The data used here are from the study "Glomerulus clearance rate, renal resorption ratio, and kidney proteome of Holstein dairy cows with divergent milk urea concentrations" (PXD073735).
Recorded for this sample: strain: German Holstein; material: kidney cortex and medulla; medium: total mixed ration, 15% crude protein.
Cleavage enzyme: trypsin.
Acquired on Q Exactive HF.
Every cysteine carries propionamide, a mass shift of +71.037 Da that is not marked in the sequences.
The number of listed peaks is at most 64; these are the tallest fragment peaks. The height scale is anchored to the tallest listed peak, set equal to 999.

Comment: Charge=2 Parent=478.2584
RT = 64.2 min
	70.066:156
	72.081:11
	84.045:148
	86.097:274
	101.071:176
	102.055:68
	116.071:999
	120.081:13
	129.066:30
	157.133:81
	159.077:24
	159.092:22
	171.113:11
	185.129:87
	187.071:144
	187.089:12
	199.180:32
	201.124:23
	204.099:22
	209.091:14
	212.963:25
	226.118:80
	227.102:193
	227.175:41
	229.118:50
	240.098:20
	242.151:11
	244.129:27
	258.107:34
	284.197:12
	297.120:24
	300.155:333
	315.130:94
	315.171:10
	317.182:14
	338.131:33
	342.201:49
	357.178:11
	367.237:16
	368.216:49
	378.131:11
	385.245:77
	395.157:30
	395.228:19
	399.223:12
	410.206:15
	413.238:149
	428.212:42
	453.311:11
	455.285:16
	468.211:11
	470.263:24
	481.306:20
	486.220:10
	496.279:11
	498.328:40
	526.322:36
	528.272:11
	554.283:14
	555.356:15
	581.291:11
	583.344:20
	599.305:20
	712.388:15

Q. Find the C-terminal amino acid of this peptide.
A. It is proline (P).

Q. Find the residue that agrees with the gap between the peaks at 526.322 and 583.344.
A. A residue mass of 57.021, that of glycine (G), matches the observed gap of 57.022.

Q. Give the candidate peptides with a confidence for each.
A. LADLLGEQP, confident, 99%

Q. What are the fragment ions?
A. [(116.071, "y1 +P"), (244.129, "y2 +Q"), (185.129, "b2 +LA"), (300.155, "b3 +D"), (413.238, "b4 +L"), (526.322, "b5 +L"), (583.344, "b6 +G"), (712.388, "b7 +E"), (226.118, "y2-H2O"), (227.102, "y2-NH3"), (395.228, "b4-H2O"), (157.133, "a2"), (385.245, "a4"), (498.328, "a5"), (159.077, "internal AD-CO"), (171.113, "internal LG"), (187.071, "internal AD"), (199.180, "internal LL-CO"), (201.124, "internal DL-CO"), (227.175, "internal LL"), (229.118, "internal DL"), (240.098, "internal EQ-H2O"), (258.107, "internal EQ"), (284.197, "internal LLG"), (297.120, "internal GEQ-H2O"), (315.130, "internal GEQ"), (342.201, "internal DLL"), (399.223, "internal DLLG"), (428.212, "internal LGEQ"), (70.066, "immonium P"), (84.045, "immonium E-H2O"), (86.097, "immonium L/I"), (101.071, "immonium Q"), (102.055, "immonium E")]